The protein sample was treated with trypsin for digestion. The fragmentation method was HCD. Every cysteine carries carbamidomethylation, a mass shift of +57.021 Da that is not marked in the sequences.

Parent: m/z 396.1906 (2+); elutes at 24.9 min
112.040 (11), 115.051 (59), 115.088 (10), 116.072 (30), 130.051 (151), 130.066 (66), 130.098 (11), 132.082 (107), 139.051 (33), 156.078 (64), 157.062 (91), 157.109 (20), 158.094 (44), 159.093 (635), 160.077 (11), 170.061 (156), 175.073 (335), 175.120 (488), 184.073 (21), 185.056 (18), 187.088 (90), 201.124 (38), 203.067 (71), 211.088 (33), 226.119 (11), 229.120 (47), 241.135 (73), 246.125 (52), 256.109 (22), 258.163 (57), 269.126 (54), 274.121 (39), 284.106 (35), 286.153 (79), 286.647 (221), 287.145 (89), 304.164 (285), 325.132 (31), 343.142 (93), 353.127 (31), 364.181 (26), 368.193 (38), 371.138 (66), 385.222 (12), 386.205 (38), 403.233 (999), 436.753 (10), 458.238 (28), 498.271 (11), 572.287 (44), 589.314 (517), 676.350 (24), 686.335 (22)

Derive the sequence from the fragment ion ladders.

The neutral mass of the precursor (m/z 396.1906, 2+) is 790.367 Da.

y ladder, read from the C-terminal end, beginning with water plus a proton (19.018):
y1 175.120: +156.102 = R
y2 304.164: +129.044 = E
y3 403.233: +99.069 = V
y4 589.314: +186.081 = W
y5 676.350: +87.036 = S
How far from the last y ion to MH+? 115.02 = D

We match the spectrum to DSWVER, calculated mass 790.361 Da.

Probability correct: 0.99
Peak assignments: 157.109 (y1-H2O+) | 158.094 (y1-NH3+) | 159.093 (imm W) | 175.073 (a2+) | 175.120 (y1+) | 185.056 (b2-H2O+) | 201.124 (int VE-CO) | 203.067 (b2+) | 229.120 (int VE) | 246.125 (int SW-CO) | 256.109 (int SW-H2O) | 274.121 (int SW) | 286.153 (y2-H2O+) | 286.647 (y4-NH3++) | 304.164 (y2+) | 371.138 (b3-H2O+) | 385.222 (y3-H2O+) | 386.205 (y3-NH3+) | 403.233 (y3+) | 572.287 (y4-NH3+) | 589.314 (y4+) | 676.350 (y5+)